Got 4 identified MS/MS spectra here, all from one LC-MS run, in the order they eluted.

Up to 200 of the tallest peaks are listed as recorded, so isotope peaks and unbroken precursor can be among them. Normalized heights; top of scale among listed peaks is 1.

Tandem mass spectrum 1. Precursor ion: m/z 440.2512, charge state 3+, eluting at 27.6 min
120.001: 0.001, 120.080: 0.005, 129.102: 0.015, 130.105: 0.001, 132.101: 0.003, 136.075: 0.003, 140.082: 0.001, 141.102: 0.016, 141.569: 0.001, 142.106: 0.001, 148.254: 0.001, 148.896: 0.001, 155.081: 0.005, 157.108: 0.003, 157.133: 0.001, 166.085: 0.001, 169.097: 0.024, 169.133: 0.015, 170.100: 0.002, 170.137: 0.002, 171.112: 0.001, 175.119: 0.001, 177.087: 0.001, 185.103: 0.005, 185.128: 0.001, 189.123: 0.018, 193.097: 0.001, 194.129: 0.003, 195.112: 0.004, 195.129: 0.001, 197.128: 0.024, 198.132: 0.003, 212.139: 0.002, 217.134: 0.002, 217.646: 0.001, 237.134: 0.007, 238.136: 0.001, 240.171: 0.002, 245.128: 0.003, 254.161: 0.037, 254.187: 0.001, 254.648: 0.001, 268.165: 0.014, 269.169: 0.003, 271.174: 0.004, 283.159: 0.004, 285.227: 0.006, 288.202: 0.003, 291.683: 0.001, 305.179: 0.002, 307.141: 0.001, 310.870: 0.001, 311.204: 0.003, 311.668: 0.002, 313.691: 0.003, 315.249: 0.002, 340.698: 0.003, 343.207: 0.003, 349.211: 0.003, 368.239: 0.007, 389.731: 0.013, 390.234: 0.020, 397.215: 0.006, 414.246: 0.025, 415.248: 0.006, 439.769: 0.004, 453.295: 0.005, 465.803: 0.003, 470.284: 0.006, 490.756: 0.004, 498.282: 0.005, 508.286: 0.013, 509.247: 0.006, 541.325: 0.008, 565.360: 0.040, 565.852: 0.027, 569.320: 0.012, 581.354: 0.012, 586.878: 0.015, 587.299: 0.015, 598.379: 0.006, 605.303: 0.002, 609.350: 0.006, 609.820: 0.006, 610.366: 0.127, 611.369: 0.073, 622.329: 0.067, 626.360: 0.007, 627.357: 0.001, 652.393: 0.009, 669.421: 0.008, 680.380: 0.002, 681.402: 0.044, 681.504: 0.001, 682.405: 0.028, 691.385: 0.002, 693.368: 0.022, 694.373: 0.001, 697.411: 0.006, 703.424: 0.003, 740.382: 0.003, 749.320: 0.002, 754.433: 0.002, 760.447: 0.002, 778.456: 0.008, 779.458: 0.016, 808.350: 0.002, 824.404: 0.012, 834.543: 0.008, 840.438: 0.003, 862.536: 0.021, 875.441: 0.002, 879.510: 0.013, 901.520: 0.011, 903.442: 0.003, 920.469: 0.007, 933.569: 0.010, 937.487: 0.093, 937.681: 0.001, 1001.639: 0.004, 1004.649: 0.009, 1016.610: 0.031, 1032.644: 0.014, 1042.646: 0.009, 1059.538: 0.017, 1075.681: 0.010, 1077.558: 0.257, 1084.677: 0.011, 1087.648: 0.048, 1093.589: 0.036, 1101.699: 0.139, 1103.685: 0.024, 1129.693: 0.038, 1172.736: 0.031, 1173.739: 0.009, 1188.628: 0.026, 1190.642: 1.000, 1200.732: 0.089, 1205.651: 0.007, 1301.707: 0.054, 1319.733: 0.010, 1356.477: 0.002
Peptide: KPRPFAGGGYRL [0.99]
PTMs: none
Monoisotopic mass: 1317.7306 Da
Mass error: +0.9 ppm
Matched intensity: 45%
Protein match: NSFL1 cofactor p47 (NSFL1C, Q9UNZ2)
Taxon: Homo sapiens
Fragment matches: 120.080 = imm F, 132.101 = y1, 136.075 = imm Y, 217.134 = int PF-CO, 245.128 = int PF, 254.161 = int PR, 254.648 = y4^2, 271.174 = y2-NH3, 283.159 = y5^2, 288.202 = y2, 305.179 = b5-NH3^2, 311.668 = y6^2, 313.691 = b5^2, 340.698 = b6-NH3^2, 349.211 = b6^2, 498.282 = int PRPF, 508.286 = y4, 569.320 = int PRPFA, 605.303 = y6-NH3, 609.350 = b5-NH3, 622.329 = y6, 669.421 = a6, 680.380 = b6-NH3, 693.368 = y7, 694.373 = y7+i, 697.411 = b6, 754.433 = b7, 840.438 = y8, 920.469 = y9-NH3, 937.487 = y9, 1093.589 = y10, 1190.642 = y11

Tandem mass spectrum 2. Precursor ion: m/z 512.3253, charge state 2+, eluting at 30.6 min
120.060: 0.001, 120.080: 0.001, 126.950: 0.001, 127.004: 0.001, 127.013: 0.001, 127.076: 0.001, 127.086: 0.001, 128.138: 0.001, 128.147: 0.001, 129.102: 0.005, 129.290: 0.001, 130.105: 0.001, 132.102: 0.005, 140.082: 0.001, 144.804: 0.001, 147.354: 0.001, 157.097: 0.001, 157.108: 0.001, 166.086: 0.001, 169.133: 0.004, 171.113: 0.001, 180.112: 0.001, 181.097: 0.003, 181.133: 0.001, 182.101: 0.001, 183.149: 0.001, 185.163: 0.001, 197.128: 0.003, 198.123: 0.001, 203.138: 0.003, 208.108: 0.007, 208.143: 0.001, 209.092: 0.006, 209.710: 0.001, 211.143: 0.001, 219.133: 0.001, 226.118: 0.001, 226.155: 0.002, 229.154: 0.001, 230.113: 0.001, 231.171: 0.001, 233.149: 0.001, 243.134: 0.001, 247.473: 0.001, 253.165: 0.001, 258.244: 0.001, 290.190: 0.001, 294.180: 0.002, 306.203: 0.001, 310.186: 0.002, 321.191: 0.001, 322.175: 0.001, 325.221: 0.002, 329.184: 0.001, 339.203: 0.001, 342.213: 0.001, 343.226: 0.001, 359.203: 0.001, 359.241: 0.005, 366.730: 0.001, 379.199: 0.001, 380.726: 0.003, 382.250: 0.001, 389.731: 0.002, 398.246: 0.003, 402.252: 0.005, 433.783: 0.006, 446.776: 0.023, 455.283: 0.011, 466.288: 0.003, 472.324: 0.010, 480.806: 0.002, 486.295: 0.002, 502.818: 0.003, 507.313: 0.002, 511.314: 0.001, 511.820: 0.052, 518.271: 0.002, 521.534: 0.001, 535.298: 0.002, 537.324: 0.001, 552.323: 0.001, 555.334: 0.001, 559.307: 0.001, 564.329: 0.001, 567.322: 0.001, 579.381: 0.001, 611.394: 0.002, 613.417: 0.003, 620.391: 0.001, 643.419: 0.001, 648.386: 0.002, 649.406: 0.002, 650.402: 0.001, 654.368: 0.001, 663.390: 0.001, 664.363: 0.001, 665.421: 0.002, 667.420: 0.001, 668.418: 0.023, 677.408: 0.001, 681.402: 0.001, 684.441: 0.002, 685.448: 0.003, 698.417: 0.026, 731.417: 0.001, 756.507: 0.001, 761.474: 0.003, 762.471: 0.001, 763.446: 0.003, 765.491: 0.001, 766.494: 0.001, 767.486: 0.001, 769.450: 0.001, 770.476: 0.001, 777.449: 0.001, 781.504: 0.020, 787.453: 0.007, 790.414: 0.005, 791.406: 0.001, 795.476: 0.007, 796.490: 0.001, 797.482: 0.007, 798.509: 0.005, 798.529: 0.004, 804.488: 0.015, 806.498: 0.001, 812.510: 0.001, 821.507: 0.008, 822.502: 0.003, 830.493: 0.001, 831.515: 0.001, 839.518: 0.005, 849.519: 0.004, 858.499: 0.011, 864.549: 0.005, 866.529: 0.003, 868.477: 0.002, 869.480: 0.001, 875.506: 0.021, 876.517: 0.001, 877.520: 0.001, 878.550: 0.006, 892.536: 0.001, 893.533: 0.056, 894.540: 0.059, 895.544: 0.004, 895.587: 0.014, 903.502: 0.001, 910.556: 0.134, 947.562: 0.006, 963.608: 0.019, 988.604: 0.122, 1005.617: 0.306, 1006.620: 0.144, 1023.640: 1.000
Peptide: QPLGRIRAL [0.90]
PTMs: none
Monoisotopic mass: 1022.6349 Da
Mass error: +1.1 ppm
Matched intensity: 52%
Protein match: RING finger protein 214 (RNF214, Q8ND24)
Taxon: Homo sapiens
Fragment matches: 132.102 = y1, 198.123 = a2, 203.138 = y2, 208.108 = b2-H2O, 209.092 = b2-NH3, 226.118 = b2, 306.203 = y5-NH3^2, 321.191 = b3-H2O, 322.175 = b3-NH3, 339.203 = b3, 342.213 = y3-NH3, 343.226 = y6^2, 359.241 = y3, 379.199 = b4-NH3, 402.252 = b7-H2O^2, 446.776 = b8^2, 472.324 = y4, 535.298 = b5-NH3, 552.323 = b5, 611.394 = y5-NH3, 648.386 = b6-NH3, 665.421 = b6, 668.418 = y6-NH3, 685.448 = y6, 781.504 = y7-NH3, 798.529 = y7, 804.488 = b7-NH3, 821.507 = b7, 864.549 = a8, 875.506 = b8-NH3, 876.517 = b8-NH3+i, 877.520 = b8-NH3+2i, 878.550 = y8-NH3, 892.536 = b8, 895.587 = y8, 1023.640 = precursor

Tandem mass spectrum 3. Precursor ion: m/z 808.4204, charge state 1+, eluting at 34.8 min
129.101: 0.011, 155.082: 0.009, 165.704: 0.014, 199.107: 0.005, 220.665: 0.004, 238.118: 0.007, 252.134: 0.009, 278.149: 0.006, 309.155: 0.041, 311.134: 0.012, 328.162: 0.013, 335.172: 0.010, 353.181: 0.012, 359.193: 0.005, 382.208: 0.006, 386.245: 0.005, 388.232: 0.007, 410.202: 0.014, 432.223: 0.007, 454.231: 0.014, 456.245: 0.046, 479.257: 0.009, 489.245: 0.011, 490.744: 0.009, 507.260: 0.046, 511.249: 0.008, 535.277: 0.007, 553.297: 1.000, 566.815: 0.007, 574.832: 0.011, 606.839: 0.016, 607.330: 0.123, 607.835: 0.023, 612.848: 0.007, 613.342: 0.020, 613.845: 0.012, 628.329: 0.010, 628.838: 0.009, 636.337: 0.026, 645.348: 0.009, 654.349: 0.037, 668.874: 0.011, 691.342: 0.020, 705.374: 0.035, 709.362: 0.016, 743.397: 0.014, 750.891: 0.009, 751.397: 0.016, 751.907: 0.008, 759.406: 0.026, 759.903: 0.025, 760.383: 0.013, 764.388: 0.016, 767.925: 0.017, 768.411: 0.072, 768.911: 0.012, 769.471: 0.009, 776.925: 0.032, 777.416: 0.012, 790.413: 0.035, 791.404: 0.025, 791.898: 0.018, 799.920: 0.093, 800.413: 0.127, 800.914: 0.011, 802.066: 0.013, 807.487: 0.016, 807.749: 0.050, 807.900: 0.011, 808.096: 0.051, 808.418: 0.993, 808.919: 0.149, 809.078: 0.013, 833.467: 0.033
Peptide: GPTPPGPSV [0.99]
PTMs: none
Monoisotopic mass: 807.4127 Da
Mass error: +0.6 ppm
Matched intensity: 63%
Fragment matches: 155.082 = b2, 199.107 = int PT, 252.134 = int PPG, 335.172 = b4-H2O, 353.181 = b4, 359.193 = y4, 432.223 = b5-H2O, 456.245 = y5, 489.245 = b6-H2O, 507.260 = b6, 553.297 = y6, 636.337 = y7-H2O, 654.349 = y7, 691.342 = b8, 751.397 = y8, 790.413 = precursor-H2O, 808.418 = precursor

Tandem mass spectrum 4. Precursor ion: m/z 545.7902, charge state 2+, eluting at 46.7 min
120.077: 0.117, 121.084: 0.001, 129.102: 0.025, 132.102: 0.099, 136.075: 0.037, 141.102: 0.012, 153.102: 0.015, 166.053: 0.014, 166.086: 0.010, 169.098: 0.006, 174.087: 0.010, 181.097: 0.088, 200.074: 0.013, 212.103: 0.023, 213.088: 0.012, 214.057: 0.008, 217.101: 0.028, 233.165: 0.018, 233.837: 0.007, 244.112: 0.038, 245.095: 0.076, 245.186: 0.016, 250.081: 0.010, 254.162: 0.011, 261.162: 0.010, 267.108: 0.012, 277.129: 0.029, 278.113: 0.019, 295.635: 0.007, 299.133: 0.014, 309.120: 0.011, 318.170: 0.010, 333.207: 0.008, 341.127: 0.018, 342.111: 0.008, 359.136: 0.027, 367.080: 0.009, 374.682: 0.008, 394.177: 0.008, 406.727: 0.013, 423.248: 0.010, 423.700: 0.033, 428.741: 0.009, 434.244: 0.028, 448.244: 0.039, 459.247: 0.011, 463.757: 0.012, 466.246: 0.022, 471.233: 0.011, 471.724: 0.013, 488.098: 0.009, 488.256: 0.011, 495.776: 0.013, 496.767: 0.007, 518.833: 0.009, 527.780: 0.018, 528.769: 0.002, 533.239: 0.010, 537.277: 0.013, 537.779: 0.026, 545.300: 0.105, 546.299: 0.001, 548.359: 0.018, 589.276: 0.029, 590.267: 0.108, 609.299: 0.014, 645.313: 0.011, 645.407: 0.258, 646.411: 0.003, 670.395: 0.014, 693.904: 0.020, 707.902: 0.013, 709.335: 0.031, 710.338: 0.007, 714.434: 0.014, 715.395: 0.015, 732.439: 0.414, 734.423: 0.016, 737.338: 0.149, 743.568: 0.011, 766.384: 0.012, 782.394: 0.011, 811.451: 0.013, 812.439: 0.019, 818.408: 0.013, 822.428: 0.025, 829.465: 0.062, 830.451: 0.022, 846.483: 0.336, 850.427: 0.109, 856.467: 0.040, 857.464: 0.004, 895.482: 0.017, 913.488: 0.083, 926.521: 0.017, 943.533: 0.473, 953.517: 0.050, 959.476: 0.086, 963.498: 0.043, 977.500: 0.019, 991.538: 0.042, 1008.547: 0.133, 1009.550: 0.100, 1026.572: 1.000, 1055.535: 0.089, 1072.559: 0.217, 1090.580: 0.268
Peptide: M[+15.9949]PNSPRFLL [0.99]
PTMs: oxidation on M1
Monoisotopic mass: 1089.5641 Da
Mass error: +1.6 ppm
Matched intensity: 36%
Protein match: Solute carrier family 2, facilitated glucose transporter member 6 (SLC2A6, Q9UGQ3)
Taxon: Homo sapiens
Fragment matches: 132.102 = y1, 181.097 = b2-CH4SO, 217.101 = a2, 245.095 = b2, 245.186 = y2, 299.133 = int PNS, 341.127 = b3-H2O, 342.111 = b3-NH3, 359.136 = b3, 423.700 = b7^2, 463.757 = y8-NH3^2, 471.233 = b8-H2O^2, 471.724 = b8-NH3^2, 537.277 = precursor-NH3^2, 548.359 = y4, 645.407 = y5, 646.411 = y5+i, 714.434 = y6-H2O, 732.439 = y6, 782.394 = b7-CH4SO, 846.483 = y7, 895.482 = b8-CH4SO, 943.533 = y8, 959.476 = b8

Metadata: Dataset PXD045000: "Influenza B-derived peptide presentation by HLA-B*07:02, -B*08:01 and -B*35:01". Taxonomy: Homo sapiens. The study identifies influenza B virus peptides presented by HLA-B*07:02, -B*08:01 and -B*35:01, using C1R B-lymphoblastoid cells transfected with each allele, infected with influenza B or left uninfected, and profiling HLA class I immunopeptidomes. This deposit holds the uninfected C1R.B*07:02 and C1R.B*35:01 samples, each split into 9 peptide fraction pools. Experimental condition: strain: C1R.B*07:02; material: B-lymphoblastoid cells; genotype: transfected with HLA-B*07:02; treatment: uninfected; extract: HLA class I peptides immunopurified with W6/32 antibody; fraction: pool 7. Take into account that no protease digestion was applied to these peptides. Spectra from Q Exactive.